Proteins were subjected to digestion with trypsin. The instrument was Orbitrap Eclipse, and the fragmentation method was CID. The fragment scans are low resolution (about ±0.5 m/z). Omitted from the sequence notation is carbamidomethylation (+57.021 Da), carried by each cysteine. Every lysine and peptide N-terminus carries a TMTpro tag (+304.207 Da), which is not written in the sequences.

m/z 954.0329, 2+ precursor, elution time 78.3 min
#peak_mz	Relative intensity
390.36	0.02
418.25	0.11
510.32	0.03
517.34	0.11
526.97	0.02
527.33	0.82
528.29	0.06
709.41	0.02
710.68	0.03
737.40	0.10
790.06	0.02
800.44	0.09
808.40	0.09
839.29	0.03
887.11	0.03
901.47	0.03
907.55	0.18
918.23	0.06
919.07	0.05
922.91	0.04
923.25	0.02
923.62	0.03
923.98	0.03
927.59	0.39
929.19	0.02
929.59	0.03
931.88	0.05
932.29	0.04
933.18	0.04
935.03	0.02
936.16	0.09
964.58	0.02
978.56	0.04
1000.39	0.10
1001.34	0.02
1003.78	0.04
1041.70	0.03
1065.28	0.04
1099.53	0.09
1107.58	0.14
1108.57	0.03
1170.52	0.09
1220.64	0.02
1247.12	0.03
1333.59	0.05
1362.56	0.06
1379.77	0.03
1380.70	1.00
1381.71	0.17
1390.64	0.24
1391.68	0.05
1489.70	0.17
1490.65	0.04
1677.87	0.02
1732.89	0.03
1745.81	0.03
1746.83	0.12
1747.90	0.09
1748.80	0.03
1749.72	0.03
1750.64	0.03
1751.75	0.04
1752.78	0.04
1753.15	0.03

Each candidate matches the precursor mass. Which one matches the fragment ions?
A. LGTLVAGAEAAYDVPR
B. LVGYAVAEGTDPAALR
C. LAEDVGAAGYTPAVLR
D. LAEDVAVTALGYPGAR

Answer: B, LVGYAVAEGTDPAALR. The number of matched b and y ions is 3 for A, 18 for B, 4 for C and 4 for D.

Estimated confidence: near certain, 99%
Labelled peaks: a_1 390.36, b_1 418.25, y_5-NH3 510.32, b_2 517.34, y_5 527.33, y_5 13C 528.29, a_4 709.41, b_4 737.40, y_8 800.44, b_5 808.40, b_6 907.55, b_7 978.56, y_10 1000.39, y_10 13C 1001.34, y_11 1099.53, b_8 1107.58, b_8 13C 1108.57, y_12 1170.52, y_13 1333.59, b_11 1380.70, b_11 13C 1381.71, y_14 1390.64, y_14 13C 1391.68, y_15 1489.70, y_15 13C 1490.65, b_15 1732.89